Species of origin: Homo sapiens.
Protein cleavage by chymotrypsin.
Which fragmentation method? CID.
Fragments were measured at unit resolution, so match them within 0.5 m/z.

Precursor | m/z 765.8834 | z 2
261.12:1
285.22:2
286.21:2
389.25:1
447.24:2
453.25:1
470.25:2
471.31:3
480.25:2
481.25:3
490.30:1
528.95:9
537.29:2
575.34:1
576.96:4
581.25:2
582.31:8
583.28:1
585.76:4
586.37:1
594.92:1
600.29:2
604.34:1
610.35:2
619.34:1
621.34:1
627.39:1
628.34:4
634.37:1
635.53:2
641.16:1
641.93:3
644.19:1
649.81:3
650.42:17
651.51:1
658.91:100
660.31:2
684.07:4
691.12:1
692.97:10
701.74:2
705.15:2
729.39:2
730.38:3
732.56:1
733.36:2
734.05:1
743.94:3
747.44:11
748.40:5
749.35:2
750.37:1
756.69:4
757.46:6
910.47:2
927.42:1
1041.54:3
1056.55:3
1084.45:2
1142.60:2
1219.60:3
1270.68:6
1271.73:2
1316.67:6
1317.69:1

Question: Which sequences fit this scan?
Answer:
* TLPPSREEMTKNQ: firm

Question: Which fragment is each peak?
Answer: 649.81 y11-H2O++, 658.91 y11++, 692.97 b12++, 910.47 b8, 1041.54 b9, 1142.60 b10, 1219.60 y10, 1270.68 b11, 1271.73 b11 13C, 1316.67 y11, 1317.69 y11 13C

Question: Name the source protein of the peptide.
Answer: Immunoglobulin heavy constant gamma 2 (IGHG2, P01859), residues 229 to 241 (other genes whose proteins hold it: 1).

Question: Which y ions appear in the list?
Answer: y10 and y11.